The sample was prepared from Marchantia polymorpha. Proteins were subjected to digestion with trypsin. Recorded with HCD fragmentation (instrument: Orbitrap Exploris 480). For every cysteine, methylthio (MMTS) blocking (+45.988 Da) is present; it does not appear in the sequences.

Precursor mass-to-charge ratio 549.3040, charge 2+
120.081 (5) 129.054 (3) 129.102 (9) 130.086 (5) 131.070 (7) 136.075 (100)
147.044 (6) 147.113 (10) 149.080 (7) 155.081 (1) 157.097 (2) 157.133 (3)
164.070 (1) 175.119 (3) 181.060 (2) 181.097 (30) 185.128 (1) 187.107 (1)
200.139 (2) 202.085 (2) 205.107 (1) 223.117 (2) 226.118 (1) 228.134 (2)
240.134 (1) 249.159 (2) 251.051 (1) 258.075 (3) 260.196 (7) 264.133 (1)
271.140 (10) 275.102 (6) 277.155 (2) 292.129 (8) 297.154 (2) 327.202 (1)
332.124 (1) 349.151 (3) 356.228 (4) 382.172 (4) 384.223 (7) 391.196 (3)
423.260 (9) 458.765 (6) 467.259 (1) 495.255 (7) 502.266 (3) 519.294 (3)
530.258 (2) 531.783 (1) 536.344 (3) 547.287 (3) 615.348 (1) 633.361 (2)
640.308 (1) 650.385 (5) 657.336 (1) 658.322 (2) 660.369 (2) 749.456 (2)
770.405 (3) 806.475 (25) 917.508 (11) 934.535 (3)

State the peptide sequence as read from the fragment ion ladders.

In neutral form, the 2+ precursor at m/z 549.3040 has a mass of 1096.593 Da.

Here is the y series, read from the C-terminus and starting from water plus a proton (19.018):
y1 147.113: +128.095 = K
y2 260.196: +113.083 = L/I
y3 423.260: +163.064 = Y
y4 536.344: +113.084 = L/I
y5 650.385: +114.041 = N
y6 749.456: +99.071 = V
y7 806.475: +57.019 = G
y8 934.535: +128.060 = Q
Subtract the last y ion from the whole peptide (MH+): 163.07 = Y

b ions, from the N-terminus, starting at a proton (1.007):
b2 292.129: +291.122 = possibly Q + Y
b3 349.151: +57.022 = G

It matches YQGVNLYLK, which is 1096.592 Da by calculation. Telling L from I takes more than these masses.

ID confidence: almost certain, 99%
Marked peaks:
- y1-H2O, 129.102
- y1-NH3, 130.086
- immonium Y, 136.075
- y1, 147.113
- int. GV, 157.097
- int. NL-CO, 200.139
- int. NL, 228.134
- int. LY-CO, 249.159
- y2, 260.196
- a2, 264.133
- int. GVN, 271.140
- b2-NH3, 275.102
- int. LY, 277.155
- b2, 292.129
- int. VNL, 327.202
- b3-NH3, 332.124
- b3, 349.151
- int. GVNL, 384.223
- int. NLY, 391.196
- y3, 423.260
- y4, 536.344
- y5-NH3, 633.361
- y5, 650.385
- b6-H2O, 657.336
- b6-NH3, 658.322
- y6, 749.456
- y7, 806.475
- y8-NH3, 917.508
- y8, 934.535